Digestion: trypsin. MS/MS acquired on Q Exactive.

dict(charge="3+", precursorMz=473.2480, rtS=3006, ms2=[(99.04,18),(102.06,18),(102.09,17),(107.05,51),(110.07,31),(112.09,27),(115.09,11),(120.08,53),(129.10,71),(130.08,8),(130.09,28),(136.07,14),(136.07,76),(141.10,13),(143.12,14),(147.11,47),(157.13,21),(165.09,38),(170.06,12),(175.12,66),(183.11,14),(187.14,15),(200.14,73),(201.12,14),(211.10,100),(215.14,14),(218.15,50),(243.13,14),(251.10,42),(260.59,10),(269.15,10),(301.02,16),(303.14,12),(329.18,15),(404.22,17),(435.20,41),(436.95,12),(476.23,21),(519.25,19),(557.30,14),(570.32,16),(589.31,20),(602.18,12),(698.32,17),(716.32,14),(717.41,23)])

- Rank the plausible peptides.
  {"DYRPPSLLEEAK": "almost certain, 99%"}

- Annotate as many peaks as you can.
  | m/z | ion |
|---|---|
| 102.06 | imm(E) |
| 112.09 | imm(R-NH3) |
| 129.10 | y1-H2O |
| 130.09 | y1-NH3 |
| 136.07 | imm(Y) |
| 147.11 | y1 |
| 165.09 | y3-H2O^2 |
| 200.14 | y2-H2O |
| 201.12 | y2-NH3 |
| 218.15 | y2 |
| 251.10 | a2 |
| 329.18 | y3-H2O |
| 435.20 | b3 |
| 476.23 | y4 |
| 570.32 | y10^2 |
| 589.31 | y5 |
| 698.32 | b6-H2O |
| 716.32 | b6 |

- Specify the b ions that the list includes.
  b3 and b6.

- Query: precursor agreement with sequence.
  Theory gives m/z 473.2489; the error is then -1.9 ppm.